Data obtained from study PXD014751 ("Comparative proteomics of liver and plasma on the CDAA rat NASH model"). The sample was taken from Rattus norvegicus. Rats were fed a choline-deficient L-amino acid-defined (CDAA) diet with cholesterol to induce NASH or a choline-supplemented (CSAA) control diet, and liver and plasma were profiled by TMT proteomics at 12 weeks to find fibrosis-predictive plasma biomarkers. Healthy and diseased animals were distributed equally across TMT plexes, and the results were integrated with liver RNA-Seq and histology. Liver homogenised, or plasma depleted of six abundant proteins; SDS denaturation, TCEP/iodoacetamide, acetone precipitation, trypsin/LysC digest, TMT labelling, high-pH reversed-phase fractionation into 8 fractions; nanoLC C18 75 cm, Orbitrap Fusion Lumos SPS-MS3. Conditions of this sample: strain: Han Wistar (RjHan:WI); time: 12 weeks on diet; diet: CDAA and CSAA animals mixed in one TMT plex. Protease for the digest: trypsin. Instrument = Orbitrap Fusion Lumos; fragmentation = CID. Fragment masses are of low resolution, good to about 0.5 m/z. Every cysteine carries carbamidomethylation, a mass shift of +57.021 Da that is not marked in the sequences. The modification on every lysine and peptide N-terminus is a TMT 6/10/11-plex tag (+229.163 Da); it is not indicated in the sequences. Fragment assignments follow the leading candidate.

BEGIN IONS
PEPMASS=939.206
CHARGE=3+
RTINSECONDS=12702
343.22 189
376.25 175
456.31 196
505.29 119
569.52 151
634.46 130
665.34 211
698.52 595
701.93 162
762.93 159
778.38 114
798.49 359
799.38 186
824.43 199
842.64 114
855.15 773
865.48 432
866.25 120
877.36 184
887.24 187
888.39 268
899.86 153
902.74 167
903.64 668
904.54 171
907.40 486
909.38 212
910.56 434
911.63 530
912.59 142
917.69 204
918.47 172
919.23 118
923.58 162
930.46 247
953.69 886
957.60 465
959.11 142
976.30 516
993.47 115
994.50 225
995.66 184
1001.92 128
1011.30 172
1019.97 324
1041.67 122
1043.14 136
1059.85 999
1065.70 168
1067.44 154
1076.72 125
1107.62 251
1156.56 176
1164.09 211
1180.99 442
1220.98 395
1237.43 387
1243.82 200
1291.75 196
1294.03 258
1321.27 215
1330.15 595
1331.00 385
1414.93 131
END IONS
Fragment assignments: y1 +K at 376.25 | y2 +E at 505.29 | y3 +C at 665.34 | y4 +L at 778.38 | y5 +S at 865.48 | y6 +E at 994.50 | y7 +I at 1107.62 | y9 +AL at 1291.75 | y12^2+ +KQE at 953.69 | y14^2+ +PD at 1059.85 | y16^2+ +LE at 1180.99 | y17^2+ +I at 1237.43 | b1 +L at 343.22 | b2 +I at 456.31 | b3 +L at 569.52 | b4 +E at 698.52 | b6 +PD at 910.56 | b7^2+ +K at 634.46 | b9^2+ +QE at 762.93 | b10^2+ +A at 798.49 | b11^2+ +L at 855.15 | b12^2+ +I at 911.63 | b13^2+ +E at 976.30 | b14^2+ +S at 1019.97 | b17^2+ +LCE at 1220.98 | y10-H2O^2+ at 701.93 | b12-H2O^2+ at 902.74 | y13^2+ or b14-NH3^2+ at 1011.30
Candidates:
- LILEPDKQEALIESLCEK - 99%
Elemental formula: C117[13C]12H218N25[15N]3O38S
Theoretical neutral mass: 2814.6021 Da
Bond coverage: 15 of 17
Taxon: Rattus norvegicus
Precursor neutral mass: 2814.596 Da